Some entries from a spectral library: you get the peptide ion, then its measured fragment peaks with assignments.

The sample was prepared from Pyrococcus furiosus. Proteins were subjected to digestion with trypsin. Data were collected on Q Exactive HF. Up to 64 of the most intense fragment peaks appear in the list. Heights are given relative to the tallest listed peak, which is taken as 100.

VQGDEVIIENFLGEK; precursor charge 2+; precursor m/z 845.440
  mz:117.102 int:31.3
  mz:144.331 int:5.9
  mz:145.454 int:6.9
  mz:152.500 int:5.9
  mz:206.715 int:100.0
  mz:211.107 int:13.3 b2-NH3
  mz:228.134 int:24.5 b2
  mz:234.383 int:6.3
  mz:302.097 int:9.2 int(GDE)
  mz:303.529 int:6.6
  mz:333.177 int:15.6 y3
  mz:343.573 int:6.8
  mz:446.257 int:8.9 y4
  mz:550.579 int:6.4
  mz:617.333 int:7.6
  mz:666.198 int:6.1
  mz:707.374 int:7.7 y6
  mz:836.414 int:7.2 y7
  mz:949.491 int:24.3 y8
  mz:950.508 int:9.9
  mz:1062.581 int:9.5 y9
  mz:1462.762 int:7.3 y13
  mz:1480.086 int:6.3
  mz:1719.786 int:6.3
Estimated probability: 99%